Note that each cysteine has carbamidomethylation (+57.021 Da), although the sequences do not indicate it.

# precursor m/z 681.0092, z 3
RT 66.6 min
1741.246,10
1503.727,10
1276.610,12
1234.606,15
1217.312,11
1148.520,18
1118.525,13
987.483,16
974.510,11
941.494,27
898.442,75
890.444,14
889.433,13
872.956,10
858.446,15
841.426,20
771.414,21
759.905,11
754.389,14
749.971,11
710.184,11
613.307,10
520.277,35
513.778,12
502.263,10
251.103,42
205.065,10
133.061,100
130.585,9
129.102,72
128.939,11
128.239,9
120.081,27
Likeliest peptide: DYKLKCVFESPRGTNLN
Assignment confidence: probable
Mods: only the fixed ones
Molecular formula: C89H141N25O28S
Calculated mass: 2040.0099 Da
Matched intensity: 60%
Bond coverage: 7 of 16
Species: Trichoplusia ni
Residues whose order the peaks leave open: D1-L4, K5-F8, P11-T14
Interpreted peaks: 120.081 = Imm-F; 133.061 = y1; 251.103 = a2; 502.263 = b4-H2O; 520.277 = b4; 754.389 = y7-NH3; 771.414 = y7; 841.426 = b14++; 858.446 = y8; 872.956 = y15-H2O++; 889.433 = b15-H2O++; 890.444 = b7-NH3; 898.442 = b15++; 987.483 = y9; 1503.727 = y13-H2O

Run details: Source species: Trichoplusia ni. Recorded for this sample: strain: High Five cells; material: purified recombinant human UBR4/KCMF1/CALM1 complex with copurified insect proteins; extract: HisTrap affinity and size-exclusion purification. The enzyme used for digestion was Asp-N. MS instrument: Orbitrap Exploris 480 | fragmentation: HCD.